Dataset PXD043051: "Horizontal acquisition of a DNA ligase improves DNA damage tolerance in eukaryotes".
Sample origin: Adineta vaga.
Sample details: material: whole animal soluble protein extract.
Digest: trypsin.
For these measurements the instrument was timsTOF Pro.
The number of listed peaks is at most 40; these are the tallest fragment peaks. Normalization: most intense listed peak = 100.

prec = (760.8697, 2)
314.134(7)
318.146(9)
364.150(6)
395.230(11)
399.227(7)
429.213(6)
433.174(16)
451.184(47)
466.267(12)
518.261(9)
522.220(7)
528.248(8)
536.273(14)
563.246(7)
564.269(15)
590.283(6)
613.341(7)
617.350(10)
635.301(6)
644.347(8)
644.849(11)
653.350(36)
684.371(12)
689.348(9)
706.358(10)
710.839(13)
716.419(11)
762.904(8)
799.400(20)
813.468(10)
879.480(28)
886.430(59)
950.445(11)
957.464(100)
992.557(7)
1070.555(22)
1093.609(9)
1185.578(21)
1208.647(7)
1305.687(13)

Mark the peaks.
395.230: y3 +TFK; 466.267: y4 +A; 613.341: y5 +F; 684.371: y6 +A; 799.400: y7 +D; 886.430: y8 +S; 957.464: y9 +A; 1070.555: y10 +I; 1185.578: y11 +D; 451.184: b4; 564.269: b5 +I; 635.301: b6 +A; 318.146: b3-H2O; 433.174: b4-H2O; 536.273: a5; 364.150: internal TFD

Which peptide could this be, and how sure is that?
STFDIASDAFATFK
Match probability: 99%

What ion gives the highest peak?
What appears at m/z 957.464 is y9, namely the last 9 residues (ASDAFATFK), charge 1+.

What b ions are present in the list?
b4, b5 and b6.